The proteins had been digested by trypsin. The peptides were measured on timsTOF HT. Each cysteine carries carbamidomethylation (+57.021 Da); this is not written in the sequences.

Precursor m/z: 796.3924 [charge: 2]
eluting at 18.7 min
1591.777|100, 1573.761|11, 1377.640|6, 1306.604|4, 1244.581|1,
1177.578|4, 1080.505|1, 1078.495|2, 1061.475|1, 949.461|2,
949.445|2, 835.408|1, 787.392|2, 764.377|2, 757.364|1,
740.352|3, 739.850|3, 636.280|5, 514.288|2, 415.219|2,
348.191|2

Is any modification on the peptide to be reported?
No modification to report.

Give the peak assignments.
y3: 348.191
b4: 415.219
b5: 514.288
y5: 636.280
y13^2: 739.850
b7-17: 740.352
b7: 757.364
y6: 764.377
prec-18^2: 787.392
y7: 835.408
y8: 949.445
y9-17: 1061.475
y9: 1078.495
y10: 1177.578
b11: 1244.581
y11: 1306.604
y12: 1377.640
prec: 1591.777

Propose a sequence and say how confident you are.
LTAEVENAKCQNSK, probability 99%

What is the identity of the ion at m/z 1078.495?
m/z 1078.495 is assigned as y9, that is, the last 9 residues (ENAKCQNSK), charge 1+.

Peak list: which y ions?
y3, y5, y6, y7, y8, y9, y10, y11, y12 and y13.

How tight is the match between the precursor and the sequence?
Calculated m/z: 796.3909; error: +1.9 ppm.

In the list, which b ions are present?
b4, b5, b7 and b11.